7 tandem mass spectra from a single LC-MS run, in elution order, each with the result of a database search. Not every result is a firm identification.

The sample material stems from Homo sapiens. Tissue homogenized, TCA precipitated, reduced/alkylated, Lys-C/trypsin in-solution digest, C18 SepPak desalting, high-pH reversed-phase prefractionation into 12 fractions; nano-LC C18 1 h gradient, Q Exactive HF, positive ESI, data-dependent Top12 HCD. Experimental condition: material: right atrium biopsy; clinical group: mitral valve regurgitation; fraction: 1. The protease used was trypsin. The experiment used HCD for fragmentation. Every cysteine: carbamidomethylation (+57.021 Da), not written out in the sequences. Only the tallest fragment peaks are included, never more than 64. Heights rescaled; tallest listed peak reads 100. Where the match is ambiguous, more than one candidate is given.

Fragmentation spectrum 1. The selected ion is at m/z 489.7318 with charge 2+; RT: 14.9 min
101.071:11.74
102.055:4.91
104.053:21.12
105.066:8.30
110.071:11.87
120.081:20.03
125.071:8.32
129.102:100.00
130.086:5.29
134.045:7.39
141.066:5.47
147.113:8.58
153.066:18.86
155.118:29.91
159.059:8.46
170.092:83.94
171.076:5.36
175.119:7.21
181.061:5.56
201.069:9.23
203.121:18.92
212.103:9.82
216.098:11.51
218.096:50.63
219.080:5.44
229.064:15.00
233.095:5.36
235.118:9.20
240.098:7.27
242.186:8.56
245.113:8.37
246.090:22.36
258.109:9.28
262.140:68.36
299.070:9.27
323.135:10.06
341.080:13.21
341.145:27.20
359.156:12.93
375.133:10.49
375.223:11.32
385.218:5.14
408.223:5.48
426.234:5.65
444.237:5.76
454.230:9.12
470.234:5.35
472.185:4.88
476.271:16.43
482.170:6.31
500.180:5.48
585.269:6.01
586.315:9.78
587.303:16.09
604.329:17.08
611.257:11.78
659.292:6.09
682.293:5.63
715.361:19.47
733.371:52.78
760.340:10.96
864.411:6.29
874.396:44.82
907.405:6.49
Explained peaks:
134.045  y1
262.140  y2
375.223  y3
476.271  y4
604.329  y5
733.371  y6
864.411  y7
246.090  b2
375.133  b3
245.113  y2-NH3
586.315  y5-H2O
587.303  y5-NH3
715.361  y6-H2O
229.064  b2-NH3
218.096  a2
341.145  internal-EQT-H2O
359.156  internal-EQT
101.071  imm. Q
102.055  imm. E
104.053  imm. M
Proposed sequence: NMEQTIKD
P(correct): 0.99
Other possibilities: none
PTMs: none
Backbone bonds with an ion: 7 of 7
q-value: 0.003
Order not fixed by the main ion series: none

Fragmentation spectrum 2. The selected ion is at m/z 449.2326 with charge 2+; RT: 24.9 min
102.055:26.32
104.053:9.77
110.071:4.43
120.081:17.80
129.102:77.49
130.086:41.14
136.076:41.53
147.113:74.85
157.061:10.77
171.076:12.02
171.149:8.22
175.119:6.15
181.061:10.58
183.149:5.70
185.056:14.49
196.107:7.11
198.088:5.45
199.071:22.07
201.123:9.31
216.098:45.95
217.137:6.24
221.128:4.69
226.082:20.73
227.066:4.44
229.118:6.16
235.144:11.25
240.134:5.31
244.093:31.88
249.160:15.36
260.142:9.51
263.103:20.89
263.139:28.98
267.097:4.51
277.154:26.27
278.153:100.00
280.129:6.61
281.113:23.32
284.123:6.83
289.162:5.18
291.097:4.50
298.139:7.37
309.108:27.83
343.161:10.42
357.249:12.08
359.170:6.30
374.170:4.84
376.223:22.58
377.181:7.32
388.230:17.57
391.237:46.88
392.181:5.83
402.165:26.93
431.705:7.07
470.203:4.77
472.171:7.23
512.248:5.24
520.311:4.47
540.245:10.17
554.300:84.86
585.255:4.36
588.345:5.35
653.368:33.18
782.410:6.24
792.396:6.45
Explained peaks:
147.113  y1
278.153  y2
391.237  y3
554.300  y4
653.368  y5
782.410  y6
244.093  b2
343.161  b3
129.102  y1-H2O
130.086  y1-NH3
260.142  y2-H2O
226.082  b2-H2O
227.066  b2-NH3
216.098  a2
201.123  internal-EV-CO
229.118  internal-EV
235.144  internal-VY-CO
249.160  internal-YL-CO
263.139  internal-VY
277.154  internal-YL
374.170  internal-EVY-H2O
376.223  internal-VYL
392.181  internal-EVY
102.055  imm. E
104.053  imm. M
136.076  imm. Y
Proposed sequence: NEVYLMK isolated at M+1
P(correct): 0.99
Other possibilities: none
PTMs: none
Backbone bonds with an ion: 6 of 6
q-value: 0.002
Order not fixed by the main ion series: none

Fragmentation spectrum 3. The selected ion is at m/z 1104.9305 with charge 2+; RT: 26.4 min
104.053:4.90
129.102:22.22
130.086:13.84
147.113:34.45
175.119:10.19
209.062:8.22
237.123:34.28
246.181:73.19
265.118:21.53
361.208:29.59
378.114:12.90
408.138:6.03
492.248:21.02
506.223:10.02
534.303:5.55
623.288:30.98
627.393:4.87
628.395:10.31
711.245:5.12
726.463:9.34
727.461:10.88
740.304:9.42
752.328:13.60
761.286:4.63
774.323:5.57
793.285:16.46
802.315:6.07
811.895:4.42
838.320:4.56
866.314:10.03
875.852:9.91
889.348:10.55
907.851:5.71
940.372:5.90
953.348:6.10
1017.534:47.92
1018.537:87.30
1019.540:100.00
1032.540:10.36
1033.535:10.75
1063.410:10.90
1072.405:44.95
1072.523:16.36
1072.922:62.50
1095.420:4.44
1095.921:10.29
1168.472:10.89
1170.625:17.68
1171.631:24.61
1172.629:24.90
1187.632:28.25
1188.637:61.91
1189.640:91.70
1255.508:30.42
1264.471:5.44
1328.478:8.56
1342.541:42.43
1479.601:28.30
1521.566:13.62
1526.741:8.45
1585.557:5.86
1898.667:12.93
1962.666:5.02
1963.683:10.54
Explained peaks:
147.113  y1
246.181  y2
361.208  y3
492.248  y4
623.288  y5
752.328  y6
1168.472  y9
1255.508  y10
1342.541  y11
1479.601  y12
740.304  y12^2
907.851  y15^2
265.118  b2
866.314  b7
953.348  b8
1328.478  b11
1585.557  b13
793.285  b13^2
1962.666  b16
129.102  y1-H2O
130.086  y1-NH3
875.852  y15-CH4SO^2
711.245  b6-H2O
802.315  b7-CH4SO
889.348  b8-CH4SO
1264.471  b11-CH4SO
1521.566  b13-CH4SO
1898.667  b16-CH4SO
237.123  a2
838.320  a7
1095.420  p-H2O^2
1095.921  p-NH3^2
378.114  internal-MMD
104.053  imm. M
1963.683  b16 13C
Proposed sequence: TYEGM[+15.9949]MHSSCQQEMMDVK isolated at M+1
P(correct): 0.60
Other possibilities: TYEGMM[+15.9949]HSSCQQEMMDVK isolated at M+1 (0.35)
Positional isomers that this scan does not fully resolve.

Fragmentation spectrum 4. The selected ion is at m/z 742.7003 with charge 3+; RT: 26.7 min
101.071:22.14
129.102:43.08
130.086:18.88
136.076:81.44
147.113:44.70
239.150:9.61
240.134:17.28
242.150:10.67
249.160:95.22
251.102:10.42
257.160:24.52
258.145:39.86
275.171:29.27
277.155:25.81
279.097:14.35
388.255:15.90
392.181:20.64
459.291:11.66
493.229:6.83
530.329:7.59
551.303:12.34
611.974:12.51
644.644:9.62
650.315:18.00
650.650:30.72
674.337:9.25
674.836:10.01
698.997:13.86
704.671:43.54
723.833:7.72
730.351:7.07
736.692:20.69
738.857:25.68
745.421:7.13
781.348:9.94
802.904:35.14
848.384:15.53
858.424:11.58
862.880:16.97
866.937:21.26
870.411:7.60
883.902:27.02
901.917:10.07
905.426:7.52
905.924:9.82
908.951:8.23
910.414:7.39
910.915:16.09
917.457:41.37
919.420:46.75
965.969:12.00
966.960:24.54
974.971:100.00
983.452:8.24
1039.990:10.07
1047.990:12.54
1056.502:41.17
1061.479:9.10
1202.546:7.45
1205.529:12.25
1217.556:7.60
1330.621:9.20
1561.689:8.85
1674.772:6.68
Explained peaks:
147.113  y1
275.171  y2
388.255  y3
459.291  y4
530.329  y5
745.421  y7
551.303  y10^2
674.337  y12^2
738.857  y13^2
802.904  y14^2
866.937  y15^2
917.457  y16^2
611.974  y16^3
974.971  y17^2
650.315  y17^3
1056.502  y18^2
704.671  y18^3
277.155  b2
392.181  b3
493.229  b4
848.384  b14^2
883.902  b15^2
919.420  b16^2
1039.990  b18^2
129.102  y1-H2O
130.086  y1-NH3
257.160  y2-H2O
258.145  y2-NH3
730.351  y13-NH3^2
858.424  y15-NH3^2
908.951  y16-NH3^2
965.969  y17-H2O^2
1047.990  y18-NH3^2
910.414  b16-H2O^2
910.915  b16-NH3^2
966.960  b17-H2O^2
249.160  a2
736.692  p-NH3^3
242.150  internal-LQ
251.102  internal-YD-CO
279.097  internal-YD
101.071  imm. Q
136.076  imm. Y
650.650  y17^3 13C
674.836  y12^2 13C
Proposed sequence: IYDTQKEMDREASQAALQK isolated at M+1
P(correct): 0.99
Other possibilities: none
PTMs: none
Backbone bonds with an ion: 14 of 18
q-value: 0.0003
Order not fixed by the main ion series: M8-D9, R10-A12, S13-Q14

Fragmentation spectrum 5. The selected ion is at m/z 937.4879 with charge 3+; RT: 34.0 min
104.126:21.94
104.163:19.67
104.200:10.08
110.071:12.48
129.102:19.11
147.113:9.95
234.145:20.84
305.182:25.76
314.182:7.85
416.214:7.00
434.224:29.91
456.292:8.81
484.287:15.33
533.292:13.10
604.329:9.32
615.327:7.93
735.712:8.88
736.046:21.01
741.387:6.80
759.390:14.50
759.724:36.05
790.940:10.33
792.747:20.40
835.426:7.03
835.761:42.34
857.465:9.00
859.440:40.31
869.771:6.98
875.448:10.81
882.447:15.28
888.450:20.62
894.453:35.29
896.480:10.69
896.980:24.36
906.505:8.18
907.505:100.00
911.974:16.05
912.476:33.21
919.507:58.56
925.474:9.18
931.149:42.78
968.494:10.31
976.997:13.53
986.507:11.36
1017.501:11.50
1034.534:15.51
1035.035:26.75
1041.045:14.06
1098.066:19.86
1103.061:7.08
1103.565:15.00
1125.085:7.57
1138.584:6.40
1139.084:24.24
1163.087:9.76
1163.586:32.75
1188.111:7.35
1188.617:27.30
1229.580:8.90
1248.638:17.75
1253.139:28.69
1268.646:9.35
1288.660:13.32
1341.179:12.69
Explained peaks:
147.113  y1
234.145  y2
305.182  y3
434.224  y4
533.292  y5
604.329  y6
741.387  y7
1017.501  y9
1229.580  y11
911.974  y17^2
1163.087  y21^2
314.182  b3
484.287  b5
615.327  b6
857.465  b8
986.507  b9
896.480  b17^2
1034.534  b19^2
1103.061  b20^2
1138.584  b21^2
1188.111  b22^2
129.102  y1-H2O
416.214  y4-H2O
968.494  b9-H2O
456.292  a5
931.149  p-NH3^3
110.071  imm. H
896.980  b17^2 13C
912.476  y17^2 13C
1035.035  b19^2 13C
1103.565  b20^2 13C
1139.084  b21^2 13C
1163.586  y21^2 13C
1188.617  b22^2 13C
Proposed sequence: KGQGIMNKEPAVIGRPDFEHAVEASK isolated at M+2
P(correct): 0.99
Other possibilities: none
PTMs: none
Backbone bonds with an ion: 14 of 25
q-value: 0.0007
Order not fixed by the main ion series: K1-Q3, G4-I5, N7-K8, P10-R15, P16-D17, F18-E19

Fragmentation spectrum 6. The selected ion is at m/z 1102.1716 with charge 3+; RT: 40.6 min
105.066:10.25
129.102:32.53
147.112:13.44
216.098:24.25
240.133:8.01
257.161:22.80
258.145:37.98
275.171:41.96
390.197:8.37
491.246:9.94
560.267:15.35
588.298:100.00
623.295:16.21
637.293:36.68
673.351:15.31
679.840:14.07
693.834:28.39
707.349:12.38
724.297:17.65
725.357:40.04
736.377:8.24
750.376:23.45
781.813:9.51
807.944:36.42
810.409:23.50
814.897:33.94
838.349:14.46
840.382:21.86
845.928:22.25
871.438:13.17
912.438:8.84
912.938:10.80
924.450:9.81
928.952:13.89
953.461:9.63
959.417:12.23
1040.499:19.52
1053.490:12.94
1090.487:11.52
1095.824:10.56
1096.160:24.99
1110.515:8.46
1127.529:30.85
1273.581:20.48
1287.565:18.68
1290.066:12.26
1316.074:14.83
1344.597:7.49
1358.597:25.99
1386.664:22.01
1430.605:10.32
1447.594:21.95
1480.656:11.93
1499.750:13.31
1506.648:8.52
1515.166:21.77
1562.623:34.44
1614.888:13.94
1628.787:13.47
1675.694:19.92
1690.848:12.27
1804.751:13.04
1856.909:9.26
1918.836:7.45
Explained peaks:
147.112  y1
275.171  y2
390.197  y3
491.246  y4
588.298  y5
725.357  y6
840.382  y7
953.461  y8
1040.499  y9
1127.529  y10
1287.565  y11
1447.594  y12
724.297  y12^2
1562.623  y13
781.813  y13^2
1675.694  y14
838.349  y14^2
1804.751  y15
959.417  y16^2
1316.074  y22^2
1480.656  y25^2
216.098  b2
560.267  b5
673.351  b6
810.409  b7
924.450  b8
1053.490  b9
1110.515  b10
1273.581  b11
637.293  b11^2
1386.664  b12
693.834  b12^2
1499.750  b13
750.376  b13^2
1628.787  b14
814.897  b14^2
871.438  b15^2
1856.909  b16
928.952  b16^2
1290.066  b22^2
1358.597  b23^2
1515.166  b26^2
129.102  y1-H2O
257.161  y2-H2O
258.145  y2-NH3
707.349  y6-H2O
1506.648  b26-NH3^2
1095.824  p-H2O^3
1096.160  p-NH3^3
Proposed sequence: SQKTDLHNEGYILELDCCSSLDHPTDQK isolated at M+1
P(correct): 0.99
Other possibilities: none
PTMs: only the fixed ones
Backbone bonds with an ion: 25 of 27
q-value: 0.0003
Order not fixed by the main ion series: S1-Q2, T4-D5

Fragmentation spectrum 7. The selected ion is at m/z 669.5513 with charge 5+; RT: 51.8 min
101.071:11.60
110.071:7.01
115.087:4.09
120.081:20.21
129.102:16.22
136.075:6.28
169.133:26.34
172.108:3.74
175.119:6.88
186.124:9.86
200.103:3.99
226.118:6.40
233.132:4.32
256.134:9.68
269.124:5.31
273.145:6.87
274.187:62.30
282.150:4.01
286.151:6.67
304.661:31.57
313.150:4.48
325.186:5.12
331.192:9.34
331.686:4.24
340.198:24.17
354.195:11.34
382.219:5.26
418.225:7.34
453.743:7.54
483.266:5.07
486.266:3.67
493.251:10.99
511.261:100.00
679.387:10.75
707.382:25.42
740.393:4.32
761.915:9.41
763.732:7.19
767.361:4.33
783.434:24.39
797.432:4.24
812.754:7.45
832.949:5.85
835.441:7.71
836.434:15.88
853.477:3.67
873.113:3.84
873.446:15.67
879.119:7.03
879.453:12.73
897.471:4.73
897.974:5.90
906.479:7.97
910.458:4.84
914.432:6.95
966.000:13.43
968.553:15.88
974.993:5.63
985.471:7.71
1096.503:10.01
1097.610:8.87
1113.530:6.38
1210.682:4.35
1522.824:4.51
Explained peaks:
175.119  y1
274.187  y2
486.266  y4
783.434  y7
968.553  y9
1210.682  y11
1522.824  y14
761.915  y14^2
797.432  y15^2
832.949  y16^2
897.471  y17^2
966.000  y18^2
763.732  y22^3
812.754  y23^3
836.434  y24^3
879.119  y25^3
286.151  b2
511.261  b4
256.134  b4^2
304.661  b5^2
707.382  b6
354.195  b6^2
835.441  b7
418.225  b7^2
906.479  b8
453.743  b8^2
910.458  b17^2
269.124  b2-NH3
493.251  b4-H2O
483.266  a4
679.387  a6
172.108  internal-QA-CO
186.124  internal-GK
200.103  internal-QA
226.118  internal-PQ
313.150  internal-PSQ
325.186  internal-QPV
382.219  internal-RPQ
101.071  imm. Q
110.071  imm. H
120.081  imm. F
879.453  y25^3 13C
897.974  y17^2 13C
Proposed sequence: ERPQPVQAFSSALHEAAPSQLEGKLPSPDVR isolated at M+2
P(correct): 0.99
Other possibilities: none
PTMs: none
Backbone bonds with an ion: 18 of 30
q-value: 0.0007
Order not fixed by the main ion series: E1-R2, P3-Q4, S10-L13, P18-Q20, L21-E22, G23-K24, L25-S27, P28-D29